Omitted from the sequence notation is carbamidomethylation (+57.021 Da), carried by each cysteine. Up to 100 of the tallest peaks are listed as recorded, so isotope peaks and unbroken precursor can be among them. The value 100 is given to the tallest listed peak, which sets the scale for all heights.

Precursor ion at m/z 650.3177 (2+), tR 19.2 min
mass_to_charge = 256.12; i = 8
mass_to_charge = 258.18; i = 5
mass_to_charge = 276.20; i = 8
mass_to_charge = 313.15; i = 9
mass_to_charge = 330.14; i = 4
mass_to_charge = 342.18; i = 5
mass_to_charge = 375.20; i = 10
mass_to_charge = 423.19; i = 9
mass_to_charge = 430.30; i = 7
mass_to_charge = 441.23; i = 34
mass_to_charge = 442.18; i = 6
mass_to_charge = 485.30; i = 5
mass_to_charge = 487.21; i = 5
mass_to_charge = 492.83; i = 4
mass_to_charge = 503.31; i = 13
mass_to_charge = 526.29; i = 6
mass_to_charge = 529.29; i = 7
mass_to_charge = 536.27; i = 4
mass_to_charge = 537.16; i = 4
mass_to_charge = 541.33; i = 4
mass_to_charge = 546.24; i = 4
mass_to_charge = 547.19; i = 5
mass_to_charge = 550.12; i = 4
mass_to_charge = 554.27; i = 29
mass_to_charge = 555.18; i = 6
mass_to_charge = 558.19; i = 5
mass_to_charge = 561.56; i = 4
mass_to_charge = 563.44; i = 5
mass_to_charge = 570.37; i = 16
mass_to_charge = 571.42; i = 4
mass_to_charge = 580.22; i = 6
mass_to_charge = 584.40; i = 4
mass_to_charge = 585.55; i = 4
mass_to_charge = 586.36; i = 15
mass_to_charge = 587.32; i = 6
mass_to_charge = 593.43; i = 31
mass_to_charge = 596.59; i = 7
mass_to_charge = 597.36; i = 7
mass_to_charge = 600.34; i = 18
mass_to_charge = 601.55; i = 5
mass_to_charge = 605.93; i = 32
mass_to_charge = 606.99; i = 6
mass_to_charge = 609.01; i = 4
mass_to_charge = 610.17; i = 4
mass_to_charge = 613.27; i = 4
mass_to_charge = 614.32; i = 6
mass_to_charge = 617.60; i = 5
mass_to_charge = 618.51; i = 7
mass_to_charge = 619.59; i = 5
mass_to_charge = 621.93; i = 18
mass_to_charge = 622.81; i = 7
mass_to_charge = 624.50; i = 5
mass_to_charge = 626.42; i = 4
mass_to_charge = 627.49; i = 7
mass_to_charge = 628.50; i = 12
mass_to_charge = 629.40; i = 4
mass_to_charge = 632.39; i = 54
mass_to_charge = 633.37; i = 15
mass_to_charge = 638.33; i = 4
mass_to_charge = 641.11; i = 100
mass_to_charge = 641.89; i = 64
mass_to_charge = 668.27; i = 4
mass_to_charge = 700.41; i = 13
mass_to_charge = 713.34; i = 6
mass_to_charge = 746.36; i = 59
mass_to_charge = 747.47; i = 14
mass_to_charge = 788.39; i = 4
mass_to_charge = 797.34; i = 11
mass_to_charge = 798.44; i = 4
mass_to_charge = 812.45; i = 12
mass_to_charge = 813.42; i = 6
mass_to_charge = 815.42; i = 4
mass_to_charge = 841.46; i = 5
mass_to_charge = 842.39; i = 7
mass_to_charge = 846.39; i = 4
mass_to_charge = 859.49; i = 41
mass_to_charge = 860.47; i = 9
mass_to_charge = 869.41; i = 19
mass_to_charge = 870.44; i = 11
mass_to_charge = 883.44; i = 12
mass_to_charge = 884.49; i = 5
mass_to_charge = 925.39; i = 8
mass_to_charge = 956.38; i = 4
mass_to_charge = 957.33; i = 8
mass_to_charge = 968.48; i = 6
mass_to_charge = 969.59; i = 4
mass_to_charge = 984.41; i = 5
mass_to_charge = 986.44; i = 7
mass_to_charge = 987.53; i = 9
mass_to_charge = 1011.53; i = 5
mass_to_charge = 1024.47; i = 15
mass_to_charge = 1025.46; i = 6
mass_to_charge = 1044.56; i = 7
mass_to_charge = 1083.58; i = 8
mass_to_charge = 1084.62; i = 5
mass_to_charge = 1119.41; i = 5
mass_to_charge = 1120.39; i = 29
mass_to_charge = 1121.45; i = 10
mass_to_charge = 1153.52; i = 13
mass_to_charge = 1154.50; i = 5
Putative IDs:
  [Delta:H(2)C(2)]-GGDGQINEQVEK, highly likely, 85%
Mods: an acetaldehyde adduct on the N-terminus | Calculated monoisotopic mass: 1298.6103 Da | Precursor mass error: +8.1 ppm | Intensity explained: 48% | Cleavages seen: 9 of 11 | Observed mass: 1298.621 Da | Order not shown by the fragments: G1-D3
Labelled peaks:
ion	m/z
b(3)	256.12
y(2)-18	258.18
y(2)	276.20
b(4)	313.15
y(3)	375.20
b(5)-18	423.19
b(5)	441.23
b(5) iso1	442.18
y(4)	503.31
a(6)	526.29
b(6)-18	536.27
b(6)	554.27
b(6) iso1	555.18
y(5)-18	614.32
y(5)	632.39
y(5) iso1	633.37
precursor-18(2+)	641.11
b(7)	668.27
y(6)	746.36
y(6) iso1	747.47
b(8)	797.34
b(8) iso1	798.44
y(7)-18	841.46
y(7)-17	842.39
y(7)	859.49
y(7) iso1	860.47
b(9)	925.39
y(8)	987.53
b(10)	1024.47
b(10) iso1	1025.46
y(9)	1044.56
b(11)	1153.52
b(11) iso1	1154.50

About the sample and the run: Sample details: run type: standard; material: synthetic tryptic peptide pool. Fragment spectra were generated by CID and measured on Orbitrap Fusion ETD. Fragment masses are of low resolution, good to about 0.5 m/z. Material: synthetic peptides.